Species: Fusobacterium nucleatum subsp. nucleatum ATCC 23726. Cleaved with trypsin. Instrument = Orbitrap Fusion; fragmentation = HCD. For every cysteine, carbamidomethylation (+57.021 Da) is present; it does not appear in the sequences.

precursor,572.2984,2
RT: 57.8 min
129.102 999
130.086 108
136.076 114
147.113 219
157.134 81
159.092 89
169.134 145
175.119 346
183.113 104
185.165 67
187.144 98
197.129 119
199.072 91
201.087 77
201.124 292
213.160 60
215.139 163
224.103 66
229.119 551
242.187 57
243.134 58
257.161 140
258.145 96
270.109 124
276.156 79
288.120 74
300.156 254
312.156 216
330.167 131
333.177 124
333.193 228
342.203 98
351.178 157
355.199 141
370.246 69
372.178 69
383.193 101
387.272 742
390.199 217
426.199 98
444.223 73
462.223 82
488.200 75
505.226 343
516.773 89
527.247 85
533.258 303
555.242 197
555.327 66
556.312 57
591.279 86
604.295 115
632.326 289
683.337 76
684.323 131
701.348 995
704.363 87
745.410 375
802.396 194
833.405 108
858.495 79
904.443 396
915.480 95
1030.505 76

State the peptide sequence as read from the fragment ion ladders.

The neutral mass is 1142.582 Da for the 2+ precursor at m/z 572.2984.

The y-ion series, read from the C-terminus, with a start of 19.018 (water plus a proton):
y1 147.113: +128.095 = K
y2 276.156: +129.043 = E
y3 390.199: +114.043 = N
y4 505.226: +115.027 = D
y5 604.295: +99.069 = V
y6 701.348: +97.053 = P
y7 802.396: +101.048 = T
y8 915.480: +113.084 = L/I
y9 1030.505: +115.025 = D
From the last y ion up to MH+: 113.08 = L/I

b ladder from the N-terminus, baseline proton = 1.007:
b2 229.119: +228.112 = a gap that could be D + L/I, or E + V, or M + P
b3 342.203: +113.084 = L/I

Calculated mass 1142.582 Da; matched peptide IDLTPVDNEK. The ladders do not distinguish L from I.

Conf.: 99%
What each peak is: 129.102 = y1-H2O | 701.348 = y6 | 229.119 = b2 | 505.226 = y4 | 201.124 = a2 | 147.113 = y1 | 390.199 = y3 | 312.156 = int(PVD) | 555.242 = int(PVDNE) | 802.396 = y7 | 351.178 = y6^2 | 684.323 = y6-NH3 | 330.167 = int(DLT) | 604.295 = y5 | 130.086 = y1-NH3 | 342.203 = b3 | 426.199 = int(PVDN) | 258.145 = y2-H2O | 915.480 = y8 | 276.156 = y2 | 1030.505 = y9 | 683.337 = y6-H2O | 488.200 = y4-NH3